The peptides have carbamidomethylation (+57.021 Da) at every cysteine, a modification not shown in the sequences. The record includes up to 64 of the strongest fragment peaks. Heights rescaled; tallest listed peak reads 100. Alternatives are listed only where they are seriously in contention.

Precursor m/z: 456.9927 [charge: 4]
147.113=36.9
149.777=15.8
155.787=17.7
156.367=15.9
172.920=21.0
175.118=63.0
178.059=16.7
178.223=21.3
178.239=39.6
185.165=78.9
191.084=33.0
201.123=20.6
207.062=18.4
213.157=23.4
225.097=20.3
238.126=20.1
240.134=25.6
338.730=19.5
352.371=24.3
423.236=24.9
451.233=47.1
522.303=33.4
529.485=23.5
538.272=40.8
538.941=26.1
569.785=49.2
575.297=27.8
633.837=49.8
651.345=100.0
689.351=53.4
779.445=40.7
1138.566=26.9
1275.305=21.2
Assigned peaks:
mz,ion
175.12,y1 +R
423.24,y3 +FT
522.30,y4 +V
651.35,y5 +E
779.45,y6 +K
1138.57,y10
569.79,y10++
633.84,y11++ +K
538.27,y14+++ +SMQ
213.16,b2 +VI
689.35,y12-NH3++
185.17,a2
201.12,int. IS
Match: VISMQKGGNMKEVFTR, 0.99
Modified residues: none
Elemental formula: C78H133N23O23S2
Calculated mass: 1823.9386 Da
Share of listed intensity explained: 55%
Bond coverage: 8 of 15
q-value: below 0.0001
Protein match: Creatine kinase B-type (Ckb, Q04447)
Protein positions: 237-252
Taxon: Mus musculus

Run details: Derived from Mus musculus. Conditions of this sample: strain: C57; material: sensorimotor cortex homogenate; treatment: alpha-synuclein preformed fibrils; time: 3 months post-injection; extract: phosphopeptide enrichment (PolyMAC). For digestion, trypsin was used. Acquisition details: instrument Orbitrap Fusion Lumos, fragmentation HCD.